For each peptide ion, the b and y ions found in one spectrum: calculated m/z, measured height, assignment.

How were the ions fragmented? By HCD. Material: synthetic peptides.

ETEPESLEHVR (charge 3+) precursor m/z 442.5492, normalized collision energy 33
175.119,353 "y1"; 206.127,107 "y3++"; 231.098,66 "b2"; 270.648,43 "y4++"; 274.187,234 "y2";
327.190,89 "y5++"; 370.706,246 "y6++"; 411.246,553 "y3"; 435.227,98 "y7++"; 483.754,399 "y8++";
540.289,662 "y4"; 548.275,7 "y9++"; 653.373,290 "y5"; 740.405,1000 "y6"; 786.352,9 "b7";
869.448,642 "y7"; 966.500,64 "y8"

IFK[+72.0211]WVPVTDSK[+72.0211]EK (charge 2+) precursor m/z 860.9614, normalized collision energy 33
147.113,14 "y1"; 261.160,49 "b2"; 276.155,13 "y2"; 461.276,438 "b3"; 476.271,51 "y3";
488.253,10 "y8++"; 563.304,115 "y4"; 647.355,79 "b4"; 678.330,55 "y5"; 746.424,50 "b5";
779.378,118 "y6"; 878.447,32 "y7"; 975.499,1000 "y8"; 1074.568,235 "y9"; 1260.647,150 "y10";
1460.763,21 "y11"

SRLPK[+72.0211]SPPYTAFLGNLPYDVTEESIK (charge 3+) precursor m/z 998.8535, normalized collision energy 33
147.113,87 "y1"; 244.140,30 "b2"; 260.197,123 "y2"; 347.229,63 "y3"; 357.224,41 "b3";
419.743,46 "b7++"; 468.269,34 "b8++"; 476.271,72 "y4"; 549.801,45 "b9++"; 590.790,99 "y10++";
600.325,111 "b10++"; 605.314,57 "y5"; 635.843,287 "b11++"; 654.393,127 "b5"; 706.362,137 "y6";
709.377,168 "b12++"; 741.425,262 "b6"; 765.919,65 "b13++"; 794.430,86 "b14++"; 805.430,106 "y7";
851.452,43 "b15++"; 907.994,151 "b16++"; 920.457,111 "y8"; 1083.520,128 "y9"; 1098.594,84 "b9";
1180.573,1000 "y10"; 1199.642,70 "b10"; 1270.679,271 "b11"; 1293.657,70 "y11"; 1407.700,81 "y12";
1417.747,127 "b12"; 1464.722,205 "y13"; 1530.832,37 "b13"; 1577.806,46 "y14"; 1587.853,35 "b14";
1701.896,28 "b15"; 1814.980,21 "b16"

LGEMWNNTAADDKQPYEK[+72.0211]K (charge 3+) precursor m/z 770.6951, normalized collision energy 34
147.113,310 "y1"; 171.113,368 "b2"; 300.155,762 "b3"; 347.229,448 "y2"; 368.697,24 "y5++";
431.196,56 "b4"; 476.271,119 "y3"; 496.774,29 "y7++"; 554.288,34 "y8++"; 639.335,77 "y4";
647.320,46 "y10++"; 682.838,65 "y11++"; 731.318,18 "b6"; 733.362,72 "y12++"; 736.388,1000 "y5";
790.384,95 "y13++"; 847.405,380 "y14++"; 864.446,48 "y6"; 940.445,235 "y15++"; 992.541,110 "y7";
1005.965,83 "y16++"; 1070.486,27 "y17++"; 1098.997,81 "y18++"; 1107.568,142 "y8"; 1222.595,135 "y9";
1293.632,216 "y10"; 1364.669,182 "y11"; 1465.717,80 "y12"; 1579.760,47 "y13"

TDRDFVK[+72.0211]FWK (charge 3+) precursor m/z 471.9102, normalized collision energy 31
147.113,646 "y1"; 217.082,116 "b2"; 240.634,92 "y3++"; 244.609,82 "b4++"; 318.143,35 "b5++";
333.192,491 "y2"; 340.692,49 "y4++"; 373.183,102 "b3"; 390.226,98 "y5++"; 467.735,13 "b7++";
480.261,421 "y3"; 488.210,322 "b4"; 521.274,35 "y7++"; 634.309,116 "b9++"; 635.278,605 "b5";
656.838,185 "y9++"; 680.377,1000 "y4"; 734.347,124 "b6"; 779.445,122 "y5"; 934.463,28 "b7";
1081.531,18 "b8"

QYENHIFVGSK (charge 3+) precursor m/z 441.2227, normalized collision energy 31
147.113,657 "y1"; 195.621,15 "y4++"; 234.145,283 "y2"; 291.166,671 "y3"; 292.129,32 "b2";
336.640,15 "b5++"; 390.235,719 "y4"; 394.227,382 "y7++"; 421.172,38 "b3"; 451.248,289 "y8++";
515.769,186 "y9++"; 535.215,4 "b4"; 537.303,1000 "y5"; 544.762,31 "b9++"; 597.301,142 "y10++";
650.387,380 "y6"; 672.274,64 "b5"; 785.358,12 "b6"; 787.446,128 "y7"; 901.489,24 "y8";
1030.532,18 "y9"

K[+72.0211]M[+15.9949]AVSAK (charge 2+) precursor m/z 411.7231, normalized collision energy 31
147.113,631 "y1"; 218.150,254 "y2"; 305.182,558 "y3"; 348.159,361 "b2"; 404.250,161 "y4";
419.196,251 "b3"; 475.287,1000 "y5"; 518.264,157 "b4"; 605.296,61 "b5"; 622.323,470 "y6";
676.333,39 "b6"

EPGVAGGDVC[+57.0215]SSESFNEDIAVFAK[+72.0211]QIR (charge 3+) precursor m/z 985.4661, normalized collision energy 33
175.119,536 "y1"; 284.124,216 "b3"; 288.203,115 "y2"; 383.193,1000 "b4"; 454.230,976 "b5";
511.251,283 "b6"; 568.273,234 "b7"; 782.368,265 "b9"; 1270.068,699 "b24++"

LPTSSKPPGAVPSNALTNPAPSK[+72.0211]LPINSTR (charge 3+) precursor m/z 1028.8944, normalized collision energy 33
175.119,82 "y1"; 211.144,60 "b2"; 312.192,36 "b3"; 363.199,47 "y3"; 477.242,55 "y4";
486.256,49 "b5"; 518.295,22 "b11++"; 592.835,294 "y10++"; 614.351,159 "b6"; 628.354,25 "y11++";
667.359,31 "b14++"; 676.880,48 "y12++"; 687.378,622 "y6"; 702.878,116 "b15++"; 711.404,28 "b7";
800.462,147 "y7"; 936.515,58 "b10"; 1000.579,69 "y8"; 1035.583,349 "b11"; 1087.611,79 "y9";
1184.663,1000 "y10"; 1187.640,28 "y23++"; 1255.700,131 "y11"; 1352.753,723 "y12"; 1404.748,26 "b15";
1466.796,136 "y13"; 1517.832,41 "b16"; 1567.844,113 "y14"; 1618.880,26 "b17"

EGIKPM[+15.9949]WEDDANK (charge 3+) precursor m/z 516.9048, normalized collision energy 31
147.113,1000 "y1"; 224.114,31 "y4++"; 261.156,333 "y2"; 281.627,29 "y5++"; 300.155,252 "b3";
332.193,317 "y3"; 346.148,10 "y6++"; 429.713,54 "b7++"; 439.188,85 "y7++"; 447.220,400 "y4";
512.706,58 "y8++"; 561.232,347 "y9++"; 562.247,961 "y5"; 625.280,282 "y10++"; 672.339,44 "b6";
691.289,698 "y6"; 710.332,115 "y12++"; 877.369,303 "y7"; 1024.404,34 "y8"; 1249.552,16 "y10"